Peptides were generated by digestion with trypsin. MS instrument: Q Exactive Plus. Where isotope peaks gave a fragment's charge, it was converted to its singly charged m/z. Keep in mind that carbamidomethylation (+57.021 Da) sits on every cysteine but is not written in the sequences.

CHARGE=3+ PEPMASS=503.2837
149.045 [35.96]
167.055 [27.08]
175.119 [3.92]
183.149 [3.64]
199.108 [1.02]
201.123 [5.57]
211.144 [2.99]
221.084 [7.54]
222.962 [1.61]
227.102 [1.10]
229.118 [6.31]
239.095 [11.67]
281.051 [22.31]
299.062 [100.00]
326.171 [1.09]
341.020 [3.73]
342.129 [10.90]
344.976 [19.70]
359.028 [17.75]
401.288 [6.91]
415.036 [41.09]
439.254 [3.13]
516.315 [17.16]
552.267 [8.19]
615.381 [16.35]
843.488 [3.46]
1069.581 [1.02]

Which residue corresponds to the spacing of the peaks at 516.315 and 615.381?
They sit 99.066 apart, and that matches valine (V) (residue mass 99.068).

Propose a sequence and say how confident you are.
VEPLPEDIVDLIR
Chance of being right: 99%

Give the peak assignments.
y4 (516.315), y5 (615.381), y3 (401.288), b2 (229.118), a2 (201.123), y1 (175.119), y7 (843.488), b4 (439.254), b3 (326.171), y9 (1069.581)

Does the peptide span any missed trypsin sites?
No missed cleavages.

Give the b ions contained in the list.
b2, b3 and b4.

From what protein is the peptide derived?
Elongation factor 2 (fusA, A0A060HQK7), residues 524 to 536.